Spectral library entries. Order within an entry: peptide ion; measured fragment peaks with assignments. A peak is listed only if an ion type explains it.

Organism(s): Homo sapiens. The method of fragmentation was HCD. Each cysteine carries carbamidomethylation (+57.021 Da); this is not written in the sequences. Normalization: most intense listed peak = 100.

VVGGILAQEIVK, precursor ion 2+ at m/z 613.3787
102.055 4.5 (imm. E)
129.102 8.9 (y1-H2O)
130.086 5.0 (y1-NH3)
147.112 9.0 (y1)
171.149 100.0 (a2)
199.144 30.4 (b2)
200.102 4.2 (internal-AQ)
214.117 5.8 (internal-VGG)
228.134 12.7 (internal-GGI)
243.133 4.5 (internal-EI)
246.181 5.9 (y2)
313.188 11.9 (b4)
327.202 8.7 (internal-VGGI)
329.146 7.3 (internal-AQE)
341.217 4.6 (internal-GGIL)
359.265 5.2 (y3)
371.194 4.2 (internal-QEI)
442.227 9.7 (internal-LAQE)
488.308 6.7 (y4)
616.366 8.3 (y5)
687.402 22.7 (y6)
800.489 29.2 (y7)
1027.611 44.8 (y10)
Probability: 0.99

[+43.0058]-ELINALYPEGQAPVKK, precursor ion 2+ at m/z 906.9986
101.071 17.4 (imm. Q)
129.102 30.0 (y1-H2O)
136.076 12.8 (imm. Y)
145.061 18.1 (a1)
147.113 20.0 (y1)
173.056 76.6 (b1)
186.087 8.8 (internal-NA)
197.128 11.6 (internal-PV)
228.134 22.5 (internal-IN)
258.145 15.8 (a2)
275.208 19.4 (y2)
286.140 100.0 (b2)
299.171 40.4 (internal-INA)
325.223 18.7 (internal-PVK)
341.219 16.9 (internal-LIN)
371.229 9.6 (a3)
399.224 37.6 (b3)
412.183 9.9 (internal-PEGQ)
412.256 8.7 (internal-LINA)
471.329 47.7 (y4)
483.219 14.1 (internal-PEGQA)
513.264 15.3 (b4)
542.365 19.8 (y5)
584.304 40.3 (b5)
953.540 54.0 (y9)
1116.606 16.0 (y10)
Probability: 0.99